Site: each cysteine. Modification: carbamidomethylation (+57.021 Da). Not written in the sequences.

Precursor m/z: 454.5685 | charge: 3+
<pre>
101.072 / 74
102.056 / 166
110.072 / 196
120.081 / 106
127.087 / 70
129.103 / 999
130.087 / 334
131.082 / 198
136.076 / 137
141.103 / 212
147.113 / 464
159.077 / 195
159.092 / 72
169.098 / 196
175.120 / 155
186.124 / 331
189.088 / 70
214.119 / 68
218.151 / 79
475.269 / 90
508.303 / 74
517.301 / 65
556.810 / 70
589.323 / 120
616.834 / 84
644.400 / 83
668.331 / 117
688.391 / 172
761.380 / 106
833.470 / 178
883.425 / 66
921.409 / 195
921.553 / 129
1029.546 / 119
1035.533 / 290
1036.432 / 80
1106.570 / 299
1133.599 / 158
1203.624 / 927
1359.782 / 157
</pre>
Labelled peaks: y1-H2O at 129.103 | y12 at 1203.624 | y1 at 147.113 | y1-NH3 at 130.087 | y11 at 1106.570 | y10 at 1035.533 | a2 at 131.082 | b2 at 159.077 | y8 at 833.470 | imm E at 102.056 | y5 at 517.301
Suggested sequence: ASPASN(deam)STKAEAVK
Confidence in the match: probable
Alternative assignments: -
PTMs: deamidation on N6
Calculated monoisotopic mass: 1360.6834 Da
Mass error: +0.2 ppm
Protein: P25-alpha (Tb04.2H8.1370, D6XFL0)
Location: 89-102
Taxon: Trypanosoma brucei
Precursor neutral mass: 1360.684 Da
Residues whose order the peaks leave open: A1-S2, S5-N6, S7-K9, A10-V13

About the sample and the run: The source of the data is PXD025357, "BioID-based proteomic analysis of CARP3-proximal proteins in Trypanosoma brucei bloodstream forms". Sample species: Trypanosoma brucei. Sample conditions: material: cells; time: bloodstream form. Protease used: trypsin. The instrument was Q Exactive. Fragment m/z values are singly charged equivalents where a charge could be assigned, and as recorded otherwise.